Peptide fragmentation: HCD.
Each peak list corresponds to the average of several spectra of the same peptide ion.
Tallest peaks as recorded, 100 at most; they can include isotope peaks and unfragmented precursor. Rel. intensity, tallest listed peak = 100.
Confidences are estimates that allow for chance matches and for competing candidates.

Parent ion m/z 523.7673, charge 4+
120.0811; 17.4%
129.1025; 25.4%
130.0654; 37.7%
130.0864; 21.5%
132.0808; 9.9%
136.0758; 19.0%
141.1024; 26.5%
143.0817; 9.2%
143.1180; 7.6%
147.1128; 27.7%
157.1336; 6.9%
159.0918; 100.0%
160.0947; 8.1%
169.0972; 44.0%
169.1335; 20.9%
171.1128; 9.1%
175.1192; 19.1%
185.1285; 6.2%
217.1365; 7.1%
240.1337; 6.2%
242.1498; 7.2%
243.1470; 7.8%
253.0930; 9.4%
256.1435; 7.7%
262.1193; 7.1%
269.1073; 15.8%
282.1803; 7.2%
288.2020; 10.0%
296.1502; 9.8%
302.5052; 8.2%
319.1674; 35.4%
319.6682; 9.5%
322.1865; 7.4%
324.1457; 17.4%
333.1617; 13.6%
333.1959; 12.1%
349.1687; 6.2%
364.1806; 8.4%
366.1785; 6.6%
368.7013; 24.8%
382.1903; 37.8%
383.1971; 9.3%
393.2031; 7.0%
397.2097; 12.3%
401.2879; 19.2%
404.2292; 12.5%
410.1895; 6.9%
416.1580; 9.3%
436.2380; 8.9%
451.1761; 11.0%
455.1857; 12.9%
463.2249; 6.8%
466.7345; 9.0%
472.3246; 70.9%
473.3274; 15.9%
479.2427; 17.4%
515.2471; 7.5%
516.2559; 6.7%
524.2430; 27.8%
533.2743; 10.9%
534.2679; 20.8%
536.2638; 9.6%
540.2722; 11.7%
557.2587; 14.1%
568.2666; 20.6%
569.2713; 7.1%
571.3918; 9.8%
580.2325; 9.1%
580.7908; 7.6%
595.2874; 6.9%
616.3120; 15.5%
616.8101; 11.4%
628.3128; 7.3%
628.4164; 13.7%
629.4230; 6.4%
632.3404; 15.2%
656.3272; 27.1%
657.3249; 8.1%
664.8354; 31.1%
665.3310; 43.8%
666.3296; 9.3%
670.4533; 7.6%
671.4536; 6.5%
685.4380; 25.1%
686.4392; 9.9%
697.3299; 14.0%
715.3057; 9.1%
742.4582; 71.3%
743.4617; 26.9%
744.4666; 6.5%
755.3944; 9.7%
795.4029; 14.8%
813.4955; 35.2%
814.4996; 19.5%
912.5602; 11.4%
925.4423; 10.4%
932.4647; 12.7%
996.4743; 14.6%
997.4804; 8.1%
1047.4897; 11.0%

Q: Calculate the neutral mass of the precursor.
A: First m/z − 1.00728, then × 4: 2091.040 Da.

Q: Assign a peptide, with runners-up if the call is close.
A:
1. LMHWPVPAIDHYVEAWK [0.99]

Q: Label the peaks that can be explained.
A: {"147.1128": "y1 +K", "333.1959": "y2 +W", "404.2292": "y3 +A", "533.2743": "y4 +E", "632.3404": "y5 +V", "795.4029": "y6 +Y", "1047.4897": "y8 +DH", "616.3120": "y10^2 +AI", "664.8354": "y11^2 +P", "382.1903": "b3 +LMH", "568.2666": "b4 +W", "665.3310": "b5 +P", "333.1617": "b5^2", "932.4647": "b8 +VPA", "466.7345": "b8^2", "580.7908": "b10^2 +ID", "129.1025": "y1-H2O", "130.0864": "y1-NH3", "515.2471": "y4-H2O", "656.3272": "y11-NH3^2", "364.1806": "b3-H2O", "217.1365": "a2", "540.2722": "a4", "282.1803": "int PAI", "366.1785": "int IDH", "397.2097": "int PAID", "416.1580": "int DHY", "455.1857": "int MHW", "463.2249": "int YVEA", "534.2679": "int PAIDH", "697.3299": "int PAIDHY", "136.0758": "imm(Y)", "159.0918": "imm(W)", "160.0947": "imm(W) isotope", "383.1971": "b3 isotope", "569.2713": "b4 isotope", "616.8101": "y10^2 isotope", "666.3296": "b5 isotope"}

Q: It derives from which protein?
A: Methylglyoxal reductase DkgA (dkgA, Q46857), residues 105 to 121.

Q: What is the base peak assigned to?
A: m/z 159.0918 is imm(W): the immonium ion of tryptophan.